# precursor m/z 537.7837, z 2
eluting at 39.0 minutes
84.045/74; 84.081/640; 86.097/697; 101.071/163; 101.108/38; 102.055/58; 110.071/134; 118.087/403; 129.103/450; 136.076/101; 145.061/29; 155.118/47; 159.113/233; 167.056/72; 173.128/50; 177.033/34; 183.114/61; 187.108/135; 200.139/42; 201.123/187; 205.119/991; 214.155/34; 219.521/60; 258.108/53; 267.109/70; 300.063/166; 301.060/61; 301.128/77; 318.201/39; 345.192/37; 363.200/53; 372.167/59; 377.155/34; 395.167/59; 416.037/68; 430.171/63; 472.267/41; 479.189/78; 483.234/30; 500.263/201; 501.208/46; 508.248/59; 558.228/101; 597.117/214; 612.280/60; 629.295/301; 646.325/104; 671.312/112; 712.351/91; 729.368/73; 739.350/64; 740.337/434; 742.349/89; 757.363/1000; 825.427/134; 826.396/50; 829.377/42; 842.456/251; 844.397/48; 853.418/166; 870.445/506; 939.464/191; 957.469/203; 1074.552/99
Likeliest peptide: KAYHEQLSV (firm, 99%)
Modified residues: none; Molecular formula: C48H75N13O15; Calculated mass: 1073.5506 Da; Bonds covered: 7 of 8; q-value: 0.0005; Neutral mass: 1073.553 Da; Order taken from the database: K1-A2
What each peak is:
imm E-H2O 84.045
imm K-NH3 84.081
imm L/I 86.097
imm Q 101.071
a1 101.108
imm E 102.055
imm H 110.071
y1 118.087
imm Y 136.076
int LS-CO 173.128
b2-NH3 183.114
y2-H2O 187.108
b2 200.139
int LS 201.123
y2 205.119
int EQ 258.108
int HE 267.109
int YH 301.128
y3 318.201
b3-H2O 345.192
b3 363.200
int AYH 372.167
int HEQ-H2O 377.155
int HEQ 395.167
int YHE 430.171
a4 472.267
b4-NH3 483.234
b4 500.263
int AYHE 501.208
int HEQL 508.248
int YHEQ 558.228
b5-NH3 612.280
b5 629.295
y6 712.351
a6 729.368
b6-H2O 739.350
b6-NH3 740.337
b6 757.363
a7 842.456
b7-NH3 853.418
b7 870.445
b8-H2O 939.464
b8 957.469
p 1074.552

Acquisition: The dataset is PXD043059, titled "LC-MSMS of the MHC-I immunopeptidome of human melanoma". Organism: Homo sapiens. Conditions of this sample: extract: MHC class I immunoprecipitated peptides. The samples were not digested with a protease. Instrument: orbitrap.